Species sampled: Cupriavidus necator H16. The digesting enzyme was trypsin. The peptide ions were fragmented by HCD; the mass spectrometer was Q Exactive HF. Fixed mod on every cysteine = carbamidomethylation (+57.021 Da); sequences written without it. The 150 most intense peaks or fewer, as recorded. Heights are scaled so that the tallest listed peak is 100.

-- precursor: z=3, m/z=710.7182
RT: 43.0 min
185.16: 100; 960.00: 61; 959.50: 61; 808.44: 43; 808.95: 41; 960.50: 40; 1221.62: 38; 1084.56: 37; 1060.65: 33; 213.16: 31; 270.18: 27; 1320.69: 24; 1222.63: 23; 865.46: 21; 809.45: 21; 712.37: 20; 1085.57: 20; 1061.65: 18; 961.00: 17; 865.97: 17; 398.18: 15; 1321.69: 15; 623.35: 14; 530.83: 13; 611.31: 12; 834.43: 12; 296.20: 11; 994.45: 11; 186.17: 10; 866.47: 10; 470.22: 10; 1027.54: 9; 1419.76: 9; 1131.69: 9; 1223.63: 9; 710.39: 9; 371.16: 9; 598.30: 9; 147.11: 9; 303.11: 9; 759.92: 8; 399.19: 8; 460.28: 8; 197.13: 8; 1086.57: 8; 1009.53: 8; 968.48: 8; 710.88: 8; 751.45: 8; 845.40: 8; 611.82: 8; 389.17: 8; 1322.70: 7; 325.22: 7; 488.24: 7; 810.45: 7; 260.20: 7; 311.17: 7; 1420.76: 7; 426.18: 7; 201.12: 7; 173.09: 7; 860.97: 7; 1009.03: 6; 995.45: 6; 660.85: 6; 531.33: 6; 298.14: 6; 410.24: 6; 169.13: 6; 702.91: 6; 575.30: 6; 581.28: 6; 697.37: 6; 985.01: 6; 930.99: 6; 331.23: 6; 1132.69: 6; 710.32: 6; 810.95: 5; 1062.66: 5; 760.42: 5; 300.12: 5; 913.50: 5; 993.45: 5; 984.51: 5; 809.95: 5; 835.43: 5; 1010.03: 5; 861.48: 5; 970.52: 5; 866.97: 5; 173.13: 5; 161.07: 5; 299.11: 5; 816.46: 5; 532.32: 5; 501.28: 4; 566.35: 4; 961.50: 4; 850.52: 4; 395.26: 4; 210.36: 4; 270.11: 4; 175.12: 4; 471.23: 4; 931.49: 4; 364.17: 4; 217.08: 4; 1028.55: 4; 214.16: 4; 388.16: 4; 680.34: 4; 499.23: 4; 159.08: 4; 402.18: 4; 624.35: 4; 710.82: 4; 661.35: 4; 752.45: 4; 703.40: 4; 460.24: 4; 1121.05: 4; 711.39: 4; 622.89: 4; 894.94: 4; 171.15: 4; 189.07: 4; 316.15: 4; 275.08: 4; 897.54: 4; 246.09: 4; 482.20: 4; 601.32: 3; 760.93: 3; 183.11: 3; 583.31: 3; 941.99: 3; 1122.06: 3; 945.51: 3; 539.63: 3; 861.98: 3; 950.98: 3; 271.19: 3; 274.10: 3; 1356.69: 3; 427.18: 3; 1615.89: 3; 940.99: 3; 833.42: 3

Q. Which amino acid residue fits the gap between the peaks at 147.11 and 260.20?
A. For a gap of 113.09, the match is leucine or isoleucine (L/I), with residue mass 113.08.

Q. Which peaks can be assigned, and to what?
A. 147.11 [y1 +K] | 260.20 [y2 +L] | 331.23 [y3 +A] | 460.28 [y4 +E] | 575.30 [y5 +D] | 913.50 [y8 +PQI] | 970.52 [y9 +G] | 1027.54 [y10 +G] | 1084.56 [y11 +G] | 1221.62 [y12 +H] | 611.31 [y12^2+] | 1320.69 [y13 +V] | 660.85 [y13^2+] | 1419.76 [y14 +V] | 759.92 [y15^2+ +V] | 1615.89 [y16 +P] | 808.44 [y16^2+] | 865.46 [y17^2+ +N] | 930.99 [y18^2+ +M] | 959.50 [y19^2+ +G] | 1009.03 [y20^2+ +V] | 213.16 [b2 +LV] | 270.18 [b3 +G] | 950.98 [y19-NH3^2+] | 185.16 [a2] | 161.07 [int(GM-CO)] | 169.13 [int(PV-CO)] | 189.07 [int(GM)] | 197.13 [int(PV)] | 246.09 [int(MN)] | 296.20 [int(PVV)] | 303.11 [int(GMN)] | 311.17 [int(NPV)] | 395.26 [int(PVVV)] | 402.18 [int(VGMN)] | 410.24 [int(NPVV)] | 532.32 [int(PVVVH)] | 186.17 [a2 13C] | 214.16 [b2 13C] | 271.19 [b3 13C] | 611.82 [y12^2+ 13C] | 661.35 [y13^2+ 13C] | 760.42 [y15^2+ 13C] | 760.93 [y15^2+ 13C2] | 808.95 [y16^2+ 13C] | 809.45 [y16^2+ 13C2] | 809.95 [y16^2+ 13C3] | 865.97 [y17^2+ 13C] | 866.47 [y17^2+ 13C2] | 866.97 [y17^2+ 13C3] | 931.49 [y18^2+ 13C] | 960.00 [y19^2+ 13C] | 960.50 [y19^2+ 13C2] | 961.00 [y19^2+ 13C3] | 1009.53 [y20^2+ 13C] | 1010.03 [y20^2+ 13C2] | 1028.55 [y10 13C] | 1085.57 [y11 13C] | 1086.57 [y11 13C2] | 1222.63 [y12 13C] | 1223.63 [y12 13C2] | 1321.69 [y13 13C] | 1322.70 [y13 13C2] | 1420.76 [y14 13C]

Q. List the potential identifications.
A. LVGMNPVVVHGGGPQIDEALK
Confidence in the match: near certain

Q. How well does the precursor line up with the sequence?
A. The calculated value is m/z 710.7174, and the resulting error is +1.2 ppm.